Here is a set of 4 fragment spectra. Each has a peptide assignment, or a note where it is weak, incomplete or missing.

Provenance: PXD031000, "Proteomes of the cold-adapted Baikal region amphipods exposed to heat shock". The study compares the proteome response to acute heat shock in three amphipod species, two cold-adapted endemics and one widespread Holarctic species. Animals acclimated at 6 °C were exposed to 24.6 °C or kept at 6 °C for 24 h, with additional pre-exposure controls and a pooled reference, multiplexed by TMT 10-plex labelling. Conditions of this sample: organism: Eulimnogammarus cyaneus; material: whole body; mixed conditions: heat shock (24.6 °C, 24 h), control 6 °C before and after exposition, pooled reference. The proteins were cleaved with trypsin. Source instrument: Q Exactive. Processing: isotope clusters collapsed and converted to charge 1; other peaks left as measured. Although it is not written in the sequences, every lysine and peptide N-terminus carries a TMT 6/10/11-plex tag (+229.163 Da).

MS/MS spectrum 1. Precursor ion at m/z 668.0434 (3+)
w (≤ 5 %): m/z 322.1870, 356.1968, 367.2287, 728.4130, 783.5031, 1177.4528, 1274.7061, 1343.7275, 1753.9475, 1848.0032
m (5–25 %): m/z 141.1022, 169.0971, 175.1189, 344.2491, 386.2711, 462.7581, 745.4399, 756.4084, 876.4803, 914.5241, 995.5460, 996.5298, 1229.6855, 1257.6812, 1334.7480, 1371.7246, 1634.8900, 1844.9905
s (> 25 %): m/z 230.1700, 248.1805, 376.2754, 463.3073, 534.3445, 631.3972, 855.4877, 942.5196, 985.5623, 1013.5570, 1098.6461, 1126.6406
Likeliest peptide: RPISGDSAIMNPASK - confident, 99%
Modifications: only the fixed ones
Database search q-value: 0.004
Fragment annotation:
1013.56	b8+
631.40	y4+
855.49	b6+
985.56	a8+
230.17	cleaved tag
1126.64	b9+
463.31	y2+
942.52	b7+
1098.65	a9+
534.34	y3+
376.28	y1+
745.44	y5+
1257.68	b10+
1371.72	b11+
995.55	b8-H2O+
1229.69	a10+
141.10	internal PA-CO
914.52	a7+
386.27	b1+
876.48	y6+
996.53	b8-NH3+
462.76	b7-H2O++
169.10	internal PA
728.41	y5-NH3+
1343.73	a11+

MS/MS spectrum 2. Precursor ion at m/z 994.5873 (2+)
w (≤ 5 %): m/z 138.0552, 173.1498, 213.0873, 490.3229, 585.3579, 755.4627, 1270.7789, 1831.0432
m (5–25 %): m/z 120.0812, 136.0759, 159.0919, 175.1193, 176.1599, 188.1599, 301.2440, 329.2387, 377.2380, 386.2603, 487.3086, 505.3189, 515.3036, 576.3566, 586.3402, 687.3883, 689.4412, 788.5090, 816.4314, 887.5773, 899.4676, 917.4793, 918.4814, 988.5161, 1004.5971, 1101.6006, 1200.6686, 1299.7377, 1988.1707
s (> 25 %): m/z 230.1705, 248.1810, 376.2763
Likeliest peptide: VGEATETALIVLGEK - likely, 65% / VGEATETALVILGEK - unlikely, 35%
Fragment annotation for the first candidate:
230.17	cleaved tag
376.28	y1+
1988.17	precursor+
515.30	b3+
988.52	b8+
1101.60	b9+
301.24	a1+
505.32	y2+
329.24	b1+
816.43	b6+
586.34	b4+
487.31	a3+
687.39	b5+
386.26	b2+
899.47	b7-H2O+
887.58	y6+
918.48	b7+ iso1
917.48	b7+

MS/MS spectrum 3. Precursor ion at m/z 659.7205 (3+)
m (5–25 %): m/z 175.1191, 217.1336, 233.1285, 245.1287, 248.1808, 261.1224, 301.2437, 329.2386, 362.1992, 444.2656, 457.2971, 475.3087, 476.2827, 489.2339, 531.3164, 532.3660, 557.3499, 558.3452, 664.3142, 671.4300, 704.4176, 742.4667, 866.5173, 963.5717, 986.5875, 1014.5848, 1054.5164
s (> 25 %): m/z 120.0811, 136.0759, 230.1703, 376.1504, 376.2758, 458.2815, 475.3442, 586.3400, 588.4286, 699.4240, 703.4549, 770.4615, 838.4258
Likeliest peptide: VEQIAPFPYDLVK - confident, 99%
Modifications: only the fixed ones
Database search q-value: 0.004
Fragment annotation:
586.34	b3+
376.28	y1+
770.46	b5+
699.42	b4+
475.34	y2+
230.17	cleaved tag
376.15	internal PYD
703.45	y4+
136.08	Imm-Y
120.08	Imm-F
458.28	b2+
588.43	y3+
233.13	internal PY-CO
963.57	y6+
217.13	internal PF-CO
866.52	y5+
329.24	b1+
671.43	a4+
558.35	a3+
261.12	internal PY
1014.58	b7+
245.13	internal PF
489.23	internal PYDL
742.47	a5+
301.24	a1+
986.59	a7+

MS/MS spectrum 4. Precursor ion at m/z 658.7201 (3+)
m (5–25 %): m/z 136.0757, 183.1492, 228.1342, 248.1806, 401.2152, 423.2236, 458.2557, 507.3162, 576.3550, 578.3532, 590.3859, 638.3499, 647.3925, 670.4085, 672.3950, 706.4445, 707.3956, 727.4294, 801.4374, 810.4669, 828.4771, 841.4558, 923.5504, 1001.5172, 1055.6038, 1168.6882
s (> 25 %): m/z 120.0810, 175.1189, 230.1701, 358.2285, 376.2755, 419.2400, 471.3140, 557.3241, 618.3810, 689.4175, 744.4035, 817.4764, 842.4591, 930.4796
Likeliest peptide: NNVIGTINLVEAMK - confident, 99%
Modifications: only the fixed ones
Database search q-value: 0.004
Fragment annotation:
376.28	y1+
230.17	cleaved tag
557.32	b3+
707.40	y4+
507.32	y2+
670.41	b4+
578.35	y3+
828.48	b6+
810.47	b6-H2O+
1055.60	b8+
727.43	b5+
458.26	b2+
1168.69	b9+
923.55	b7-H2O+